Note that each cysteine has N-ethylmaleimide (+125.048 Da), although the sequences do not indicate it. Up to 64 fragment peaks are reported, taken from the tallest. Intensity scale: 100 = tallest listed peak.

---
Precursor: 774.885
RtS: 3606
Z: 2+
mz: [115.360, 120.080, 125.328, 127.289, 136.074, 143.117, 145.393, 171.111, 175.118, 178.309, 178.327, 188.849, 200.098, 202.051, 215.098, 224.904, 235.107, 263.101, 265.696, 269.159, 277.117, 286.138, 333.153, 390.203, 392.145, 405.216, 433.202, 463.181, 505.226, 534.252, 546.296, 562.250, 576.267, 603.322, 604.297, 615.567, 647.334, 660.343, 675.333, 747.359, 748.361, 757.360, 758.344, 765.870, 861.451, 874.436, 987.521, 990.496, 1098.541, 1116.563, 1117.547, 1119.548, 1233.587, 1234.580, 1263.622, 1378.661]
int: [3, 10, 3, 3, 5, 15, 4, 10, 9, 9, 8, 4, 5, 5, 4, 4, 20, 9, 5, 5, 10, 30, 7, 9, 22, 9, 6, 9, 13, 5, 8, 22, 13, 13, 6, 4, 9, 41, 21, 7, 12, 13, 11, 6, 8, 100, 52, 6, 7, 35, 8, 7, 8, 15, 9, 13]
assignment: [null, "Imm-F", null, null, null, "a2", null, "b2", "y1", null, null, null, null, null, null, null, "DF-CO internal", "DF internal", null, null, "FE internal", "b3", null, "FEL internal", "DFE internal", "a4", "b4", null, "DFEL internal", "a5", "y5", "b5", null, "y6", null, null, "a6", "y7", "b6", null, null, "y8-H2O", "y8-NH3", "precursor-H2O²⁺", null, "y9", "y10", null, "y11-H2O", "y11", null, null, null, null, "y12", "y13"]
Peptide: AVDFELVDGGSQGVR
Estimated probability: 99%
Mods: none
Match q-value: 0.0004
Observed mass: 1547.755 Da
Order not shown by the fragments: A1-V2, V7-D8, S11-V14

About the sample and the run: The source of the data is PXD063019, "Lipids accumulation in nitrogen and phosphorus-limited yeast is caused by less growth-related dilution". The study's record names Yarrowia lipolytica and Rhodotorula toruloides. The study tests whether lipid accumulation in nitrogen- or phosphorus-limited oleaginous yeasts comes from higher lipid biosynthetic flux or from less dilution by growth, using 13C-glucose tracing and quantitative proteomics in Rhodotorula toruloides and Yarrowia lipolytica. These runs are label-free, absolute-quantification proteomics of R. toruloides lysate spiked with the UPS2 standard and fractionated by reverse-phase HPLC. Sample conditions: strain: IFO0880; material: cells; method: label-free data-dependent acquisition, Orbitrap Fusion Lumos. Protease used: trypsin. Acquired with HCD fragmentation.